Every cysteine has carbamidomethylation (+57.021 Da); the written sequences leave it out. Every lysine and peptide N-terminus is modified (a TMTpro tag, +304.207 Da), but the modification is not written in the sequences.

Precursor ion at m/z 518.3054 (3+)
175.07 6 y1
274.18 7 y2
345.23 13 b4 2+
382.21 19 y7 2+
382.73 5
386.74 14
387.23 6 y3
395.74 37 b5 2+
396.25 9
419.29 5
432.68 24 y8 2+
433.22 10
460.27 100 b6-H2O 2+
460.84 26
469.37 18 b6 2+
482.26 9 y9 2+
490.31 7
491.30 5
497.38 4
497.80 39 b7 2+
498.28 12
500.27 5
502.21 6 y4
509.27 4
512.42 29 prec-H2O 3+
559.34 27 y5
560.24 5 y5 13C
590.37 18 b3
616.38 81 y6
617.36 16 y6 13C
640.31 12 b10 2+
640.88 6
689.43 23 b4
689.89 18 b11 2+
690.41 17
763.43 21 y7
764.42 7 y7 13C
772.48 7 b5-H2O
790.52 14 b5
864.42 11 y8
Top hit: SVVVTFGGDLVR (confidence 99%)
Calculated monoisotopic mass: 1551.8945 Da
Backbone bonds with an ion: 9 of 11
Protein's organism: Streptomyces formicae
Observed mass: 1551.894 Da
Order not fixed by the main ion series: S1-V3

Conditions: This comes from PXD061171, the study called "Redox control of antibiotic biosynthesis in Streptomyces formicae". Organism: Streptomyces formicae. The sample: material: whole-cell biomass; medium: SFM agar; time: 5 days growth. The peptides come from proteins digested with trypsin. Spectra were recorded on Orbitrap Eclipse using CID fragmentation. Fragments were measured at unit resolution, so match them within 0.5 m/z.